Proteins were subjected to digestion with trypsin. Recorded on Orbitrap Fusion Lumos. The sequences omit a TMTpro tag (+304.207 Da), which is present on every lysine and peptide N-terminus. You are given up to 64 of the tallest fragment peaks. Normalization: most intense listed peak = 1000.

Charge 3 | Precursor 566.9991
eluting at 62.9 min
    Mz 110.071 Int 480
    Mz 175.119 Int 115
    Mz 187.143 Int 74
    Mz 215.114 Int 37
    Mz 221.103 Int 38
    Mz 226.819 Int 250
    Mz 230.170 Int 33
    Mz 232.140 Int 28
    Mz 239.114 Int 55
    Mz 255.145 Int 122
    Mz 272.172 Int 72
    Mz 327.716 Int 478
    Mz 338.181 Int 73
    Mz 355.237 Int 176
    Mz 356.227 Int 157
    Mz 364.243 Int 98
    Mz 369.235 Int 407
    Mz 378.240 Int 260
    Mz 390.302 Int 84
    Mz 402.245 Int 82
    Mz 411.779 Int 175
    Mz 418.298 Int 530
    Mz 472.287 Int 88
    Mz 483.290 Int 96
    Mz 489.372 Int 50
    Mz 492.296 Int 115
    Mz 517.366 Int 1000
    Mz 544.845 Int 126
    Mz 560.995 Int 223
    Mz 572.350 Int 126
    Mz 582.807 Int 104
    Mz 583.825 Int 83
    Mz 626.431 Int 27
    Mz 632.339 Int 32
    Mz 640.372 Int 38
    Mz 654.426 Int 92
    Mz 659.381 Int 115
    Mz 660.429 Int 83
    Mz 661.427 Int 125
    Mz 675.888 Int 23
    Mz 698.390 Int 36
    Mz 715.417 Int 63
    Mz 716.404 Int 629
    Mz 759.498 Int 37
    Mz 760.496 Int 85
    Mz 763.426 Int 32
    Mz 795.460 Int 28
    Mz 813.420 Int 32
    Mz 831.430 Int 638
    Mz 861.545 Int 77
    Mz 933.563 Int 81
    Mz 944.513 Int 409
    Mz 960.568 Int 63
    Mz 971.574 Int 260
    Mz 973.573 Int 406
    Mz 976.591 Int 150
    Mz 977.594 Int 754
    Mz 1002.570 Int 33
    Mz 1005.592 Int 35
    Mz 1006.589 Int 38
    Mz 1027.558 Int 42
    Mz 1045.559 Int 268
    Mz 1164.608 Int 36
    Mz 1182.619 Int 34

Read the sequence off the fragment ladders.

A neutral mass of 1697.975 Da follows from the precursor at m/z 566.9991 with charge 3+.

The y series goes from the C-terminus, and its starting value is water plus a proton (19.018):
y1 175.119: +156.101 = R
y2 232.140: +57.021 = G
y4 402.245: +170.105 = a gap that could be A + V, or G + L/I
y6 572.350: +170.105 = a gap that could be A + V, or G + L/I
y7 659.381: +87.031 = S
y8 716.404: +57.023 = G
y9 831.430: +115.026 = a mass that would fit D
y10 944.513: +113.083 = L/I
y11 1045.559: +101.046 = T
y12 1182.619: +137.060 = H
Interval from the last y ion to the full peptide (MH+): 516.36 = a gap that could be L/I + V, after taking off the terminal +304.21

Take a proton (1.007) as the start and read the b series from the N-terminus:
b1 418.298: +417.291 = L/I with the terminal +304.21
b2 517.366: +99.068 = V
b3 654.426: +137.060 = H

What the steps support is LVHTL<gap 115.026>GS<gap 170.105><gap 170.105>GR; they leave the rest open. Each L may be isoleucine.

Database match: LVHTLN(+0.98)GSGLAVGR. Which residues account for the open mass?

N(+0.98) accounts for the 115.026 gap (calc. 115.027).
GL accounts for the 170.105 gap (calc. 170.106).
AV accounts for the 170.105 gap (calc. 170.106).
Calculated mass 1697.975 Da; observed 1697.975 Da.

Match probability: 99%
Ion assignments: immonium H at 110.071; y1 at 175.119; y2-NH3 at 215.114; internal-HT-H2O at 221.103; y2 at 232.140; internal-HT at 239.114; b3++ at 327.716; internal-VHT at 338.181; b4-H2O++ at 369.235; b4++ at 378.240; a1 at 390.302; y4 at 402.245; b1 at 418.298; b6-H2O++ at 483.290; a2 at 489.372; b6++ at 492.296; b2 at 517.366; parent-H2O+++ at 560.995; y6 at 572.350; y12-H2O++ at 582.807; b9-H2O++ at 583.825; a3 at 626.431; y13-H2O++ at 632.339; b10-H2O++ at 640.372; b3 at 654.426; y7 at 659.381; b11-H2O++ at 675.888; y8-H2O at 698.390; y8 at 716.404; y9-H2O at 813.420; y9 at 831.430; y10 at 944.513; y11-H2O at 1027.558; y11 at 1045.559; y12-H2O at 1164.608; y12 at 1182.619